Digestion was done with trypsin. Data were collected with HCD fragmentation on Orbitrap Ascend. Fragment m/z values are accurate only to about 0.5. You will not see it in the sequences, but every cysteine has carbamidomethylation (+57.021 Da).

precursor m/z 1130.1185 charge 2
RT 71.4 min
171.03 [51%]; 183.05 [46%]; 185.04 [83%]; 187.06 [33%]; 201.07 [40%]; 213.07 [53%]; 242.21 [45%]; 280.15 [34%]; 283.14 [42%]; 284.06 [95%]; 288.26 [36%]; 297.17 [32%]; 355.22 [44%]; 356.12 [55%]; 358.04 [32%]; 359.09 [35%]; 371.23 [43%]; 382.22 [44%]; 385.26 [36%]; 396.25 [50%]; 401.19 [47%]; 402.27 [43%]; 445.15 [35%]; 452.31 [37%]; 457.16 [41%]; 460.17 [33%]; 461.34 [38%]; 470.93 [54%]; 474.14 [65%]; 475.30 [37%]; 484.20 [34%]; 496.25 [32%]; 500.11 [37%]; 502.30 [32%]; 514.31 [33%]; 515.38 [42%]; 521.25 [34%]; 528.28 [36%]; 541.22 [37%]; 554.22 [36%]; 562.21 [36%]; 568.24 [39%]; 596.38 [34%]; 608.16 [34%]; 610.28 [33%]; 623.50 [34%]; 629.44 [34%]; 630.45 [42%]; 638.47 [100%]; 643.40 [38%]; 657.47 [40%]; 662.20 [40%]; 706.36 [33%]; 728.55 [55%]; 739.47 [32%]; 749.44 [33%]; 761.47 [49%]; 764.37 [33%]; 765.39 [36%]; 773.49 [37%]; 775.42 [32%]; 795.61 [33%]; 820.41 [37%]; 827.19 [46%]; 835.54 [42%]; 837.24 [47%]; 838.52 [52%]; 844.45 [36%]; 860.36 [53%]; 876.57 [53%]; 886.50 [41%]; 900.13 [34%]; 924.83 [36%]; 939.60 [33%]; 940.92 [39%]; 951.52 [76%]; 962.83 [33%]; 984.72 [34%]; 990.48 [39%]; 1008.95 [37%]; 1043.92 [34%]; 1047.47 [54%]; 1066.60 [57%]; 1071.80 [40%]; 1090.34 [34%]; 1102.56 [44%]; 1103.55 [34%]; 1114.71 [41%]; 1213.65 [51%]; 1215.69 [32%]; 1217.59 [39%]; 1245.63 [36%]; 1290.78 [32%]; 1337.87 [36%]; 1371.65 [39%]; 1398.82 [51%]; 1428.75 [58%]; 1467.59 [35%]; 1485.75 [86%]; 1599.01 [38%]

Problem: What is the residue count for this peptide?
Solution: The peptide is 21 residues long.

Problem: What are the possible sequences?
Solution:
* VIAVYDLGGGTFDISILEIQK(+8) - 0.99

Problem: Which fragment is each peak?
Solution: a2 = 185.04, b2 = 213.07, y2 = 283.14, y3 = 396.25, b5-H2O = 528.28, y5 = 638.47, y7 = 838.52, y8 = 951.52, y9 = 1066.60, y10 = 1213.65, y12 = 1371.65, y13 = 1428.75, y14 = 1485.75

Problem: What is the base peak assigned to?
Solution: The ion at m/z 638.47 is y5, corresponding to the last 5 residues (LEIQK), charge 1+.

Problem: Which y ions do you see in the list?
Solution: y2, y3, y5, y7, y8, y9, y10, y12, y13 and y14.